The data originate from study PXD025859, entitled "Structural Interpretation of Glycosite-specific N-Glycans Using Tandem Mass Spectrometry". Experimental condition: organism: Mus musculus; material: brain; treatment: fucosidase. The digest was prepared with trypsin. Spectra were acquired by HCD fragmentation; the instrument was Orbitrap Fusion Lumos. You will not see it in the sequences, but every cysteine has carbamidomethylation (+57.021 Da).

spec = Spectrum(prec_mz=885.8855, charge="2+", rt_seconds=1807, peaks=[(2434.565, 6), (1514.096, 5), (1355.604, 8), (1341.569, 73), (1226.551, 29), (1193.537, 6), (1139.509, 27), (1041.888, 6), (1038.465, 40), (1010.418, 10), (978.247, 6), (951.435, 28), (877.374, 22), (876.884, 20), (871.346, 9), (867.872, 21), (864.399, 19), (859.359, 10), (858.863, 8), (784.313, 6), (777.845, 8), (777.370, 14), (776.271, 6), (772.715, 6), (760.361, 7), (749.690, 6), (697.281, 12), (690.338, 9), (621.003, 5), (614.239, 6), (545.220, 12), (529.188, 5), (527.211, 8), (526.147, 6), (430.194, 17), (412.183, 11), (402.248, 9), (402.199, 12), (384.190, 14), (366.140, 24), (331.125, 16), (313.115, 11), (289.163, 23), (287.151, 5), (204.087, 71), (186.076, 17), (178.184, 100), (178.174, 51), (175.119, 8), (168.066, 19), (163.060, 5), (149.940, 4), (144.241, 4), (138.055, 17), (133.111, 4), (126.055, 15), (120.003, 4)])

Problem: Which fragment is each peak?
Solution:
175.12 → y1
289.16 → y2
313.12 → b3-18
331.13 → b3
402.20 → a4
402.25 → y3
412.18 → b4-18
430.19 → b4
527.21 → b5-18
545.22 → b5
614.24 → b6-18
690.34 → y5
777.37 → y6
777.85 → y14^2
864.40 → y7
876.88 → precursor-18^2
877.37 → precursor-17^2
951.44 → y8
1038.47 → y9
1139.51 → y10
1226.55 → y11
1341.57 → y12

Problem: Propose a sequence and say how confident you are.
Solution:
  ESNVDSTSSSSCQINR: secure, 99%

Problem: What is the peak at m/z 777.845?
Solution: mz=777.845; ion=y14^2; description=the last 14 residues (NVDSTSSSSCQINR), charge 2+

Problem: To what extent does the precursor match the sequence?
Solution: Error +4.4 ppm vs. calculated m/z 885.8816.